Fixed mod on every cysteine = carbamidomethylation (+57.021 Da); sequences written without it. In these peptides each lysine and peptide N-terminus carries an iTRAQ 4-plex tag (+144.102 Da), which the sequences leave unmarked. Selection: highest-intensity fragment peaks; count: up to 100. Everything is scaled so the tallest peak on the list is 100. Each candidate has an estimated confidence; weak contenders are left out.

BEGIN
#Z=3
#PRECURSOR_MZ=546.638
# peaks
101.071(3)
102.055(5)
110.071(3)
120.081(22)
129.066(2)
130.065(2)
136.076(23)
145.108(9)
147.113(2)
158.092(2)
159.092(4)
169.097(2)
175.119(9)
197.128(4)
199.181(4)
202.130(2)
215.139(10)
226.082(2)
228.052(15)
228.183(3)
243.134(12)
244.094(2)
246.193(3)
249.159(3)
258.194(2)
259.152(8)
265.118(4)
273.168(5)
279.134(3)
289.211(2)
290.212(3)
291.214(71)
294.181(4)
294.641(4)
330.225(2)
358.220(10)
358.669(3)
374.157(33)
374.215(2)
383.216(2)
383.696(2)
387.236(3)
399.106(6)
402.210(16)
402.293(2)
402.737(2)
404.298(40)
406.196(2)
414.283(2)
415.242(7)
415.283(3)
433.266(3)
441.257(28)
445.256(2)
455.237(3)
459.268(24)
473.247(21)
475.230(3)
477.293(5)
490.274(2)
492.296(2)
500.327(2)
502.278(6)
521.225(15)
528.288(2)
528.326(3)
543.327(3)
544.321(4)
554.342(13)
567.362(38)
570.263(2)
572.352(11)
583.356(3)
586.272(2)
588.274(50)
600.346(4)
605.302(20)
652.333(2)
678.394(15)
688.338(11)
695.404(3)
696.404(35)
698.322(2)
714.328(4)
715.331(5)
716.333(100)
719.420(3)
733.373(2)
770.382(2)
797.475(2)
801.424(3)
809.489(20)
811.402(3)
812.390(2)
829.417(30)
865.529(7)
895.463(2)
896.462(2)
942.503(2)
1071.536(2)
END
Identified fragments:
101.071: Q immonium
102.055: E immonium
136.076: Y immonium
145.108: whole tag
202.130: b1
215.139: int. IE-CO
243.134: int. IE
244.094: int. DQ
273.168: b2
291.214: y1
374.215: a3
402.210: b3
404.298: y2
406.196: int. IEY
455.237: b4-H2O
473.247: b4
567.362: y3
570.263: b5-H2O
588.274: b5
678.394: y4-H2O
688.338: a6
696.404: y4
698.322: b6-H2O
716.333: b6
801.424: a7
809.489: y5
811.402: b7-H2O
812.390: b7-NH3
829.417: b7
942.503: b8
1071.536: b9
Likeliest peptide: GAEADQIIEYLK, probability 0.99
Mods: only the fixed ones | Molecular formula: C68[13C]6H120N16[15N]2O23 | Monoisotopic mass: 1636.8916 Da | Share of listed intensity explained: 59% | Cleavages seen: 11 of 11 | Observed mass: 1636.892 Da | Residues whose order the peaks leave open: none

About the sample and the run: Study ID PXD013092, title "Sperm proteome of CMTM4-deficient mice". organism=Mus musculus. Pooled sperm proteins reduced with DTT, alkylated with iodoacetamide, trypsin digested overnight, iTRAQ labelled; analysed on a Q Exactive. Sample conditions: material: sperm; itraq mix: Cmtm4 knockout and wild type. Cleaved with trypsin. Instrument: Q Exactive.